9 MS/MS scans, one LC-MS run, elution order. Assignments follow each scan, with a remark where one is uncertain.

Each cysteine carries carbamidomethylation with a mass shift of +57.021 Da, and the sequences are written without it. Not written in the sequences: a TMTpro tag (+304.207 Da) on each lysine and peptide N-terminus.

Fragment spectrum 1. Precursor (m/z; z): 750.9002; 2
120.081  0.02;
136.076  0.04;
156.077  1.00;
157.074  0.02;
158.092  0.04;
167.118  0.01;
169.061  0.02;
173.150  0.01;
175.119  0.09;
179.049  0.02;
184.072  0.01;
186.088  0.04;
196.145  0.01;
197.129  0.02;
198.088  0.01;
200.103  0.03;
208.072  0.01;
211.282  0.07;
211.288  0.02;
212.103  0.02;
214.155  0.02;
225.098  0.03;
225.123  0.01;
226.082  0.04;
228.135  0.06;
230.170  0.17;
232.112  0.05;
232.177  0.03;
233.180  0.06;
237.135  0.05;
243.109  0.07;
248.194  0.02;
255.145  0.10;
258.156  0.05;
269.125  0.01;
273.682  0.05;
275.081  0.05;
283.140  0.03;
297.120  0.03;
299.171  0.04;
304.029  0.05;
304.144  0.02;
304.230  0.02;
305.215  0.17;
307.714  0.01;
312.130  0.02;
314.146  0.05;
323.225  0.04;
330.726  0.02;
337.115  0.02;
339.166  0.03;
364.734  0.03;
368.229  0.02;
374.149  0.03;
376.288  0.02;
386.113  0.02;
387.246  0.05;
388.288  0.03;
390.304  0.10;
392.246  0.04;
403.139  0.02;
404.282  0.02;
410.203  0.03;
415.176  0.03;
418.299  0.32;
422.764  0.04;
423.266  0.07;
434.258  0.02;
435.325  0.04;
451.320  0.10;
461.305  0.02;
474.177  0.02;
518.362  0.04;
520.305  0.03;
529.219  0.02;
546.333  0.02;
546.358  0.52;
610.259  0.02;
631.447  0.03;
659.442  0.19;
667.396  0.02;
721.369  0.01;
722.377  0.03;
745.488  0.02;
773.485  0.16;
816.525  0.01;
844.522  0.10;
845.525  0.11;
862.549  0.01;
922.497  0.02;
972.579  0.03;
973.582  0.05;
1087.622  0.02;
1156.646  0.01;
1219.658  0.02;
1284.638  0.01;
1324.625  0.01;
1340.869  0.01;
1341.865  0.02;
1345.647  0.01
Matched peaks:
- y1 +H, 156.08
- y2 +V, 255.15
- y3 +C, 415.18
- y4 +N, 529.22
- b1 +L, 418.30
- b2 +Q, 546.36
- b3 +I, 659.44
- b4 +N, 773.49
- b5 +A, 844.52
- b6 +Q, 972.58
- y2-H2O, 237.14
- a1, 390.30
- a2, 518.36
- a3, 631.45
- a4, 745.49
- a5, 816.53
- internal-NA-CO, 158.09
- internal-NA, 186.09
- internal-AQ, 200.10
- internal-IN, 228.14
- internal-QN, 243.11
- internal-NC, 275.08
- internal-INA, 299.17
- internal-NAQ, 314.15
- internal-NCV, 374.15
- internal-QNC, 403.14
- internal-AQNC, 474.18
- tag ion, 305.22
Peptide call: LQINAQNCVH - confident, 99%

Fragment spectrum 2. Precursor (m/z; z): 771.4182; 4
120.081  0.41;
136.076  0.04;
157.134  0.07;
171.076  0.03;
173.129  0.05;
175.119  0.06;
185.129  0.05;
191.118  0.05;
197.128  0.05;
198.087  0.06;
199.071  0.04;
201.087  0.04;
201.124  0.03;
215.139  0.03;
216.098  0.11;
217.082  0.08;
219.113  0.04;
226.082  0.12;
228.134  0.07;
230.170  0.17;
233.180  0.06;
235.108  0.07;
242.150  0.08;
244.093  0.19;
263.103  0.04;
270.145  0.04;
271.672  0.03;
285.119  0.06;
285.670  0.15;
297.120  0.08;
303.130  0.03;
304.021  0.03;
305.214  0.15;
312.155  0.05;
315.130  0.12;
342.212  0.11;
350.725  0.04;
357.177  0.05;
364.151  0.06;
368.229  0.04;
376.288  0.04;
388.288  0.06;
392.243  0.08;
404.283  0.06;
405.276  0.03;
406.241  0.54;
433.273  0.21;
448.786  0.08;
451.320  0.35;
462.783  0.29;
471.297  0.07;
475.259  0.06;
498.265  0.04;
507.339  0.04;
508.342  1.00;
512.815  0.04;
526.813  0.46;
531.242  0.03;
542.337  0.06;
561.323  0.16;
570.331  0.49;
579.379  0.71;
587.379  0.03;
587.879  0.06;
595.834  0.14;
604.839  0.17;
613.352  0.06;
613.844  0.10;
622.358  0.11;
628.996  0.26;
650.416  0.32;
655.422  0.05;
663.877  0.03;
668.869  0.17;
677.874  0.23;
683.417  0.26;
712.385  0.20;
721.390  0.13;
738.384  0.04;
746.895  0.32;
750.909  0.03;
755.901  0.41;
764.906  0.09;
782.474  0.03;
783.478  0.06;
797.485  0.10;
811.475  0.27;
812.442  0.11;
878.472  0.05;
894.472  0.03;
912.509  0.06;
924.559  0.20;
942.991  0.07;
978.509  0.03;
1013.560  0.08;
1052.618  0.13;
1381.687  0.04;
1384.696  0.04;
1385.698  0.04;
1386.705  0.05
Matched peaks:
- y1 +K, 451.32
- y2 +G, 508.34
- y3 +A, 579.38
- y4 +A, 650.42
- y5 +F, 797.49
- y6 +D, 912.51
- y7 +T, 1013.56
- b1 +Q, 433.27
- b2 +H, 570.33
- b2^2, 285.67
- b3 +L, 683.42
- b3^2, 342.21
- b4 +Q, 811.48
- b4^2, 406.24
- b5 +I, 924.56
- b5^2, 462.78
- b6 +Q, 1052.62
- b6^2, 526.81
- b8^2 +SS, 613.84
- b9^2 +Q, 677.87
- b10^2 +S, 721.39
- b11^2 +S, 764.91
- b13^2 +LN, 878.47
- b14^2 +E, 942.99
- b15^2 +A, 978.51
- b7-H2O^2, 561.32
- b8-H2O^2, 604.84
- b9-H2O^2, 668.87
- b10-H2O^2, 712.39
- b11-H2O^2, 755.90
- b12-H2O^2, 812.44
- a1, 405.28
- a2, 542.34
- a3, 655.42
- a4, 783.48
- internal-AI-CO, 157.13
- internal-SL-CO, 173.13
- internal-AI, 185.13
- internal-FA-CO, 191.12
- internal-IT-H2O, 197.13
- internal-QS-H2O, 198.09
- internal-TD-H2O, 199.07
- internal-EA, 201.09
- internal-SL, 201.12
- internal-IT, 215.14
- internal-QS, 216.10
- internal-TD, 217.08
- internal-FA, 219.11
- internal-NE-H2O, 226.08
- internal-LN, 228.13
- internal-DF-CO, 235.11
- internal-LQ, 242.15
- internal-NE, 244.09
- internal-DF, 263.10
- internal-QSS-H2O, 285.12
- internal-NEA-H2O, 297.12
- internal-QSS, 303.13
- internal-NEA, 315.13
- internal-LNE, 357.18
- internal-TDF, 364.15
- imm(F), 120.08
- tag ion, 305.21
Peptide call: QHLQIQSSQSSLNEAITDFAAGK picked at isotope +1 - confident, 99%

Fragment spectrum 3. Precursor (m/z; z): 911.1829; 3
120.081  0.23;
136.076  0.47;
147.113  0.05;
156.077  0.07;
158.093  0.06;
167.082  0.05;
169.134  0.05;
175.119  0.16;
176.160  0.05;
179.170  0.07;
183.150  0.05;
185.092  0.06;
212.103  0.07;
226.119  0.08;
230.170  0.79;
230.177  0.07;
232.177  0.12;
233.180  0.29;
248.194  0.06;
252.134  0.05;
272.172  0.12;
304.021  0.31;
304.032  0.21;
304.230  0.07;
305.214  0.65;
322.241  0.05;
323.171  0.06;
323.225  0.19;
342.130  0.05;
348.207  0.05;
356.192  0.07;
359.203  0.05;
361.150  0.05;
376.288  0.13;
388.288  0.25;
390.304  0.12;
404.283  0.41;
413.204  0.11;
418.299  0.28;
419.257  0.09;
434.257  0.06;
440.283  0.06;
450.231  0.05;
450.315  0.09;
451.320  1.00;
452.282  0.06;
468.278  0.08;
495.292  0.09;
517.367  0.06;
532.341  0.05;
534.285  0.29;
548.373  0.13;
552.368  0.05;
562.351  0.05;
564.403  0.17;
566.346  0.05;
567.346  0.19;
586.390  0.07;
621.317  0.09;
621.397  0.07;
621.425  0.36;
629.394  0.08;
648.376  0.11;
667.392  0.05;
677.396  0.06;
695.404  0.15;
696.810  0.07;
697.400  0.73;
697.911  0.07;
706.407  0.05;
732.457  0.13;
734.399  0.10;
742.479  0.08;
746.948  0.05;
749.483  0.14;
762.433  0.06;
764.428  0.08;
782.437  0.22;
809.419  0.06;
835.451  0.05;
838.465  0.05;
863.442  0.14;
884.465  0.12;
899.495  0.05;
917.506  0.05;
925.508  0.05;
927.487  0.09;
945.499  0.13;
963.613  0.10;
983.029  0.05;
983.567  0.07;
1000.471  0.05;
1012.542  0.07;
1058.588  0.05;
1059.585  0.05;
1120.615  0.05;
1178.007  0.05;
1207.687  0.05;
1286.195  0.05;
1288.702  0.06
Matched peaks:
- y1 +K, 451.32
- y2 +L, 564.40
- y3 +G, 621.43
- y4 +Q, 749.48
- y6 +TL, 963.61
- y8 +ED, 1207.69
- b1 +N, 419.26
- b2 +D, 534.29
- b3 +S, 621.32
- b4 +L, 734.40
- b5 +E, 863.44
- b6^2 +K, 648.38
- b7^2 +V, 697.91
- b8^2 +E, 762.43
- b10^2 +ED, 884.47
- y4-NH3, 732.46
- a4, 706.41
- a5, 835.45
- tag ion, 305.21
Peptide call: NDSLEKVEEDTLQGLK picked at isotope +1 - confident, 99%

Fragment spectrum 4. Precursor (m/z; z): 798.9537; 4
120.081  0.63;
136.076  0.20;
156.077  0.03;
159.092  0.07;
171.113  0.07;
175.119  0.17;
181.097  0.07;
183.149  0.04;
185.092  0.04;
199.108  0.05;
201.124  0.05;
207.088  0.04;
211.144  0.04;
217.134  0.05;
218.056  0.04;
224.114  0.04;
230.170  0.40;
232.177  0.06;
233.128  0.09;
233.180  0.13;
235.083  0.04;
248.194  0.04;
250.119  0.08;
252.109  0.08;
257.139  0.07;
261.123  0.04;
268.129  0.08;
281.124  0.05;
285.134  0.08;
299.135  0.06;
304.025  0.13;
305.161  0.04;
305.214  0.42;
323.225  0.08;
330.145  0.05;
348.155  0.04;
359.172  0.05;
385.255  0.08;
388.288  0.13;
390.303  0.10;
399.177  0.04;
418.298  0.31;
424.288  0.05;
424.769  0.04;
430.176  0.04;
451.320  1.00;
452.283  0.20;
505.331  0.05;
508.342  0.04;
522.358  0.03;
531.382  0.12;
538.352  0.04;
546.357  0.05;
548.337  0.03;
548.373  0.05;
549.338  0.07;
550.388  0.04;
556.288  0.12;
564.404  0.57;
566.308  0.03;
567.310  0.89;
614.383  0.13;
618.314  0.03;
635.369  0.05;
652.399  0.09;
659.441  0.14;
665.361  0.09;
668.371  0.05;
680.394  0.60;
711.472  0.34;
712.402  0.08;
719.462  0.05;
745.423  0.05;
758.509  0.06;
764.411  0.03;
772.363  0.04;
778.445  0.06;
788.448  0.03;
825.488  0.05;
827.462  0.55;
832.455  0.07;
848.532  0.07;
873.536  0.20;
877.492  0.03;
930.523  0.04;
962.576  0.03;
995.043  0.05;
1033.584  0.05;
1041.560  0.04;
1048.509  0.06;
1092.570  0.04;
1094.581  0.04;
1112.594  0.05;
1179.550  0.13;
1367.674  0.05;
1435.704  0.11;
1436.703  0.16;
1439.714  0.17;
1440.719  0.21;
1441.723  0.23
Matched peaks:
- y1 +K, 451.32
- y2 +I, 564.40
- y3 +F, 711.47
- y4 +H, 848.53
- y4^2, 424.77
- y5 +N, 962.58
- b1 +F, 452.28
- b11^2, 930.52
- b12^2 +E, 995.04
- a1, 424.29
- internal-NHF, 399.18
- internal-SKD, 635.37
- internal-SKDE, 764.41
- imm(F), 120.08
- tag ion, 305.21
Peptide call: FELFPTSVSKDELQNHFIK picked at isotope +1 - confident, 98%

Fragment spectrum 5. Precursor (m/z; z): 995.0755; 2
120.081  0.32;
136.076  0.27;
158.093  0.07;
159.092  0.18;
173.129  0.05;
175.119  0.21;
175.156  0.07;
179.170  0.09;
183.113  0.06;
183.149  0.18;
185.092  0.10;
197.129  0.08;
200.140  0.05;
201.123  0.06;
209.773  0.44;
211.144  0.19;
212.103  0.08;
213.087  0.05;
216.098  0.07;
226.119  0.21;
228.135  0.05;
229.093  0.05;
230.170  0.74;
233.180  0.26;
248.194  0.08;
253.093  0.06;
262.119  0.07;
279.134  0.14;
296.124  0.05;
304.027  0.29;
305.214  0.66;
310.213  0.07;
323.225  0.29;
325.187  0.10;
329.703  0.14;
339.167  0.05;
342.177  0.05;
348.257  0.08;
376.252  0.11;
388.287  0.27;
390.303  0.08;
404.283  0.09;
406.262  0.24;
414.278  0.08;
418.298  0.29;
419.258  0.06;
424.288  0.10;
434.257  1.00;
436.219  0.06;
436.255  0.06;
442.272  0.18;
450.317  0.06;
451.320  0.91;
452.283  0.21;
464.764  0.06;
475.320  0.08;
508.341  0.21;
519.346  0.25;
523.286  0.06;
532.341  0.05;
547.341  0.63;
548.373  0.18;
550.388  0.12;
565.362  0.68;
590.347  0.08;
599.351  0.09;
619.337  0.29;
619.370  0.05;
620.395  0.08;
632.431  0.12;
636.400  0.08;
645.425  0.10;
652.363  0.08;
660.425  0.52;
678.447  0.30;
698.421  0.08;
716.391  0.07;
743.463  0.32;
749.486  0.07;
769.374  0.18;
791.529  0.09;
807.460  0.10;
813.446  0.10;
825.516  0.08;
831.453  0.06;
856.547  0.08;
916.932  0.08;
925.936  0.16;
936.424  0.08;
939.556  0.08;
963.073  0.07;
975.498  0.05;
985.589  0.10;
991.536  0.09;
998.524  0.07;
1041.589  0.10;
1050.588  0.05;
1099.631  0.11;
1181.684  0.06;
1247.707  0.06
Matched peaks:
- y1 +K, 451.32
- y2 +G, 508.34
- y3 +G, 565.36
- y4 +I, 678.45
- y5 +F, 825.52
- y6 +N, 939.56
- y8 +LE, 1181.68
- b1 +E, 434.26
- b2 +L, 547.34
- b3 +L, 660.43
- b4 +M[+15.9949], 807.46
- y7-H2O, 1050.59
- b4-CH4SO, 743.46
- b5-CH4SO, 856.55
- b6-CH4SO, 985.59
- b7-CH4SO, 1099.63
- a1, 406.26
- a2, 519.35
- a3, 632.43
- internal-IGG, 228.14
- imm(F), 120.08
- tag ion, 305.21
Peptide call: ELLM[+15.9949]LENFIGGK picked at isotope +1 - confident, 99%

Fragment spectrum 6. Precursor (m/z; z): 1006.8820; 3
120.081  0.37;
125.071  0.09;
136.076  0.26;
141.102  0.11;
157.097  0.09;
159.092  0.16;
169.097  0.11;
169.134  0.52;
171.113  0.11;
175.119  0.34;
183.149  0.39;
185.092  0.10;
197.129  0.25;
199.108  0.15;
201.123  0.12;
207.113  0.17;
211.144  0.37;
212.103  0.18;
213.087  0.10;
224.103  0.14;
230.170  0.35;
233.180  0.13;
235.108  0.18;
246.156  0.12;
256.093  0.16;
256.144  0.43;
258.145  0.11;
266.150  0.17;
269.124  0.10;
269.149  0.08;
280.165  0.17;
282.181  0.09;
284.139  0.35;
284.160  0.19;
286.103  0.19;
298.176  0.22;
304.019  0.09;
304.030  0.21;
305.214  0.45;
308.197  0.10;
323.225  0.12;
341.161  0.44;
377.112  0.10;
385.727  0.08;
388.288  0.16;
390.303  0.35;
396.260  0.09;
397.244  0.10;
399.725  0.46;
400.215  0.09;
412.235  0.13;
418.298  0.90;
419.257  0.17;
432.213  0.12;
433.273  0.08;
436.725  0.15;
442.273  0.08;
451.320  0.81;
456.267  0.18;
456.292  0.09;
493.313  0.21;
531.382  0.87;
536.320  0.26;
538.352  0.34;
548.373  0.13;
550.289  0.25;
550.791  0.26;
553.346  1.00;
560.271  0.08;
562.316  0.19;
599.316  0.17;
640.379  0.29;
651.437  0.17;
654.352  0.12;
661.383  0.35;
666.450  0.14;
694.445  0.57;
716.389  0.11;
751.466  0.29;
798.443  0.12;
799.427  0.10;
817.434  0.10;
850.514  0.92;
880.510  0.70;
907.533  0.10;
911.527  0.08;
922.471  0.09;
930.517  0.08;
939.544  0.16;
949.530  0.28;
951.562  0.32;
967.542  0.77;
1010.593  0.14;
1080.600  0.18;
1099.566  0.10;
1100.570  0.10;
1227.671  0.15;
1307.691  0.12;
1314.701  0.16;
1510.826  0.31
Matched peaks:
- y1 +R, 175.12
- y2 +A, 246.16
- y4 +PI, 456.29
- y5 +P, 553.35
- y6 +S, 640.38
- y8 +PL, 850.51
- y9 +T, 951.56
- y10 +E, 1080.60
- y11 +F, 1227.67
- y12 +S, 1314.70
- y14 +PV, 1510.83
- b1 +L, 418.30
- b2 +L, 531.38
- b3 +Y, 694.45
- b4 +G, 751.47
- b5 +E, 880.51
- b6 +S, 967.54
- b9 +PWG, 1307.69
- y5-NH3, 536.32
- b6-H2O, 949.53
- a1, 390.30
- a3, 666.45
- a6, 939.54
- internal-GV, 157.10
- internal-PV-CO, 169.13
- internal-TP-CO, 171.11
- internal-PL-CO, 183.15
- internal-SP, 185.09
- internal-PV, 197.13
- internal-TP, 199.11
- internal-VT, 201.12
- internal-SF-CO, 207.11
- internal-PL, 211.14
- internal-SF, 235.11
- internal-PW-CO, 256.14
- internal-GVT, 258.15
- internal-PVS-H2O, 266.15
- internal-VTP-H2O, 280.17
- internal-PIA, 282.18
- internal-PW, 284.14
- internal-PVS, 284.16
- internal-VTP, 298.18
- internal-PPI, 308.20
- internal-PWG, 341.16
- internal-VTPV, 397.24
- internal-PVSFE, 560.27
- imm(F), 120.08
- imm(Y), 136.08
- imm(W), 159.09
- tag ion, 305.21
Peptide call: LLYGESPWGVTPVSFETPLSPPIAR picked at isotope +1 - confident, 99%

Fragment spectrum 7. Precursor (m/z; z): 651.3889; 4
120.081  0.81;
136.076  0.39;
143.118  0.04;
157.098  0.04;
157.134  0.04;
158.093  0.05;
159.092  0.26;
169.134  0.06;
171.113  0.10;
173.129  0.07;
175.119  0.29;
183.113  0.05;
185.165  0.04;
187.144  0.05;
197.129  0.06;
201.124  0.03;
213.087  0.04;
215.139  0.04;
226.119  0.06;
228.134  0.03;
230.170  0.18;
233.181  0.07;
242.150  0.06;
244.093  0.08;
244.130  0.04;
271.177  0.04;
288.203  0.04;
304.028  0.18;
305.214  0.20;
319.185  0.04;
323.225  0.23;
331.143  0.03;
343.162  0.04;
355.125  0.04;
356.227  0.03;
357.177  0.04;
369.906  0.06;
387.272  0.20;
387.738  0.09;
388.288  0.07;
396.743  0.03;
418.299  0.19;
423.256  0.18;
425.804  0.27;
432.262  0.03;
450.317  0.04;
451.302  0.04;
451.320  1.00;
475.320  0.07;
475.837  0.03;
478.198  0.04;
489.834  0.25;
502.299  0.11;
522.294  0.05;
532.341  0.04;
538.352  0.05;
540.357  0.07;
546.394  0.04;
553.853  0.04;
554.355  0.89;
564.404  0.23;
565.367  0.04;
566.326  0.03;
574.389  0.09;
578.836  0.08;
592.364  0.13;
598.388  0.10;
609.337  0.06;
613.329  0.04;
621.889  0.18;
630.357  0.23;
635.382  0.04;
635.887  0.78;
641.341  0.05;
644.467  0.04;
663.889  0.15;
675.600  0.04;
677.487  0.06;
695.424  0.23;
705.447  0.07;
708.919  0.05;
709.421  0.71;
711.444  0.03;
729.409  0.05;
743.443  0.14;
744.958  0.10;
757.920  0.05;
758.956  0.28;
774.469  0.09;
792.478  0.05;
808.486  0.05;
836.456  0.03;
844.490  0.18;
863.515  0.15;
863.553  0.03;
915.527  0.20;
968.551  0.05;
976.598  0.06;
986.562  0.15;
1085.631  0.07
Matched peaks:
- y1 +R, 175.12
- y2 +I, 288.20
- y3 +V, 387.27
- y4 +D, 502.30
- y5 +Q, 630.36
- y6 +L, 743.44
- y7 +T, 844.49
- y8 +A, 915.53
- y9 +A, 986.56
- y10 +V, 1085.63
- b1 +L, 418.30
- b2^2 +K, 425.80
- b3^2 +Q, 489.83
- b4^2 +E, 554.36
- b5^2 +Y, 635.89
- b6^2 +F, 709.42
- b7^2 +V, 758.96
- b8^2 +V, 808.49
- y1-NH3, 158.09
- y2-NH3, 271.18
- y5-NH3, 613.33
- y9-H2O, 968.55
- internal-VA-CO, 143.12
- internal-VA, 171.11
- internal-TL-CO, 187.14
- internal-TL-H2O, 197.13
- internal-TL, 215.14
- internal-AAT-H2O, 226.12
- internal-LQ, 242.15
- internal-QD, 244.09
- internal-AAT, 244.13
- internal-QDV, 343.16
- internal-LQD, 357.18
- imm(F), 120.08
- imm(Y), 136.08
- tag ion, 305.21
Peptide call: LKQEYFVVAATLQDVIR picked at isotope +1 - confident, 99%

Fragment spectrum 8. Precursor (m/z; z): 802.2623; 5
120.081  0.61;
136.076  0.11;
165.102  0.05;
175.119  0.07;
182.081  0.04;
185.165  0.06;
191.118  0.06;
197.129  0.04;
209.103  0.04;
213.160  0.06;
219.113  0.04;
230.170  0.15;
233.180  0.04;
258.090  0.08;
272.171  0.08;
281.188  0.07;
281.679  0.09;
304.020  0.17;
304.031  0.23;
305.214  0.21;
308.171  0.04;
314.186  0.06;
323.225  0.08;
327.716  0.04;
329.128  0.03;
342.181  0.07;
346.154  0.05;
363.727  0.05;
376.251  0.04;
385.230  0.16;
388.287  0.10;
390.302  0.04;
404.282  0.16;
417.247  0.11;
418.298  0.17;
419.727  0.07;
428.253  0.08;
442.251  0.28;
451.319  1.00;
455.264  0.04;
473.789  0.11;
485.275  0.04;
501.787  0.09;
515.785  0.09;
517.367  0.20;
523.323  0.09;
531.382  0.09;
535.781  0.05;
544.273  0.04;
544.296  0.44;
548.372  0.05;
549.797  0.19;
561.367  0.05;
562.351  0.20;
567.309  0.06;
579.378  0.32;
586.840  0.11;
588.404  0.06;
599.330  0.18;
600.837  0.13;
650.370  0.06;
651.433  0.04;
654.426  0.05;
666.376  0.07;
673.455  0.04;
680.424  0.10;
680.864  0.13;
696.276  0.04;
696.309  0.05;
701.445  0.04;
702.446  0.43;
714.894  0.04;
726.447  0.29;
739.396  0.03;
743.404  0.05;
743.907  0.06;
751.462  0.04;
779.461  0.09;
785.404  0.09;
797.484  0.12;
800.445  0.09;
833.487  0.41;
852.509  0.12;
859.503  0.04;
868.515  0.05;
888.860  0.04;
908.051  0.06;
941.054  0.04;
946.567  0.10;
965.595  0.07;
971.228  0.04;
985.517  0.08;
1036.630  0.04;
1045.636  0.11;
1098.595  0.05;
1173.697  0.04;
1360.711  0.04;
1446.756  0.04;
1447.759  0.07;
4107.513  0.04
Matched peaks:
- y1 +K, 451.32
- y2 +Q, 579.38
- y3 +F, 726.45
- y3^2, 363.73
- y4 +A, 797.48
- y5 +A, 868.52
- b1 +L, 418.30
- b2 +L, 531.38
- b3 +G, 588.40
- b4 +N, 702.45
- b5 +M, 833.49
- b6 +I, 946.57
- b7 +V, 1045.64
- b14^2, 908.05
- y2-H2O, 561.37
- y2-NH3, 562.35
- y2-NH3^2, 281.68
- a1, 390.30
- internal-LGH, 308.17
- internal-PCA, 329.13
- imm(F), 120.08
- tag ion, 305.21
Peptide call: LLGNMIVIVLGHHLGKEFTPCAQAAFQK picked at isotope +2 - fairly confident, 90%

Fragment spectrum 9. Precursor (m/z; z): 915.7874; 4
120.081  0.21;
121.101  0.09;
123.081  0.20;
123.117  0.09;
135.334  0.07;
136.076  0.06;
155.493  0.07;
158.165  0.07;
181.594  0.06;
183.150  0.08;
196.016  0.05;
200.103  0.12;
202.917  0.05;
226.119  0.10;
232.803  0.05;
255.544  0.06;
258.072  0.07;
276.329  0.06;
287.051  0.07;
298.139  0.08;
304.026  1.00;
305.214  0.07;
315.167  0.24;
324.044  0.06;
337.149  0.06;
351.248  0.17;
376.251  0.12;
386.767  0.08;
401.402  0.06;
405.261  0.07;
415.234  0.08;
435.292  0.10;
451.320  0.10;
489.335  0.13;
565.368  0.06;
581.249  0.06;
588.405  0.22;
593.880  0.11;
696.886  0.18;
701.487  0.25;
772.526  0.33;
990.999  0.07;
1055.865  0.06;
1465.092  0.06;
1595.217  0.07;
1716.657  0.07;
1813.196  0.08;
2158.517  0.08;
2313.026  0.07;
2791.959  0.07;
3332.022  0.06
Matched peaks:
- y3 +PQA, 315.17
- b1 +A, 376.25
- b2 +L, 489.34
- b3 +V, 588.41
- b4 +I, 701.49
- b5 +A, 772.53
- y2-H2O, 200.10
- y3-NH3, 298.14
- internal-PLFG, 415.23
- imm(F), 120.08
- imm(Y), 136.08
- tag ion, 305.21
Peptide call: ALVIAPLFGIAQVVYFLGIAESLLGLLQEPQA picked at isotope +2 - tentative, 60%

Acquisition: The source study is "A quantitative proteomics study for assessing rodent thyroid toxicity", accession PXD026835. Taxonomy: Rattus norvegicus. Sample conditions: strain: Wistar (RjHan:WI), male; material: liver; fraction: 1. Protease used: trypsin. Spectra were acquired by HCD fragmentation; the instrument was Q Exactive HF.